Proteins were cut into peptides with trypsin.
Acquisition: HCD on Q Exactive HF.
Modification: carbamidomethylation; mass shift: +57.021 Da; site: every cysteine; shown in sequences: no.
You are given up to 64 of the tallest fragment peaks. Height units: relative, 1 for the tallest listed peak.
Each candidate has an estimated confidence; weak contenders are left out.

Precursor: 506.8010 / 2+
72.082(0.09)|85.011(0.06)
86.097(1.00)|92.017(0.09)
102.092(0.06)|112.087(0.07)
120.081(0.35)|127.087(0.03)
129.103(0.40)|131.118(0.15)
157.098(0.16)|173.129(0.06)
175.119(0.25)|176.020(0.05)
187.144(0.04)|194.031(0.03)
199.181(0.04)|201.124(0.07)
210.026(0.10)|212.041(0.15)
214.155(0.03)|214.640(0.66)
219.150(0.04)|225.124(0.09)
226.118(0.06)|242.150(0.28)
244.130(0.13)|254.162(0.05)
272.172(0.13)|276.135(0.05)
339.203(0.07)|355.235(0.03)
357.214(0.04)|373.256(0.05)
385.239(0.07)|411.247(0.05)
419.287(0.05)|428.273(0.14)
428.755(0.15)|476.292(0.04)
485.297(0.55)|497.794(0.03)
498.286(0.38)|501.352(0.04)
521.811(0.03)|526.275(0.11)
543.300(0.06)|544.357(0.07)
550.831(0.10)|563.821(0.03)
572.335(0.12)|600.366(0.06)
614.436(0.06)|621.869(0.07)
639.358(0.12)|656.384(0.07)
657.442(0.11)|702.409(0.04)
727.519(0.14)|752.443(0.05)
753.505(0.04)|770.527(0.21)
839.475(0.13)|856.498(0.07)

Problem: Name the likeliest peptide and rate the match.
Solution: (carb)-ISLIDRPR
Confidence: probable, 90%

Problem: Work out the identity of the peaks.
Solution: imm. L/I at 86.097 | imm. R-NH3 at 112.087 | a1 at 129.103 | b1 at 157.098 | SL-CO internal at 173.129 | y1 at 175.119 | SL internal at 201.124 | b2-H2O at 226.118 | b2 at 244.130 | y2-H2O at 254.162 | y2 at 272.172 | b3-H2O at 339.203 | b3 at 357.214 | y6++ at 385.239 | y3-NH3 at 411.247 | y3 at 428.273 | y7++ at 428.755 | prec-H2O++ at 497.794 | prec-NH3++ at 498.286 | y4-NH3 at 526.275 | y4 at 543.300 | y5-NH3 at 639.358 | y5 at 656.384 | y6-NH3 at 752.443 | y7-NH3 at 839.475 | y7 at 856.498

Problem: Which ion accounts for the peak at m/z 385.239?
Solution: m/z 385.239 represents y6++, namely the last 6 residues (LIDRPR), charge 2+.

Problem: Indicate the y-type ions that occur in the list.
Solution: y1, y2, y3, y4, y5, y6 and y7.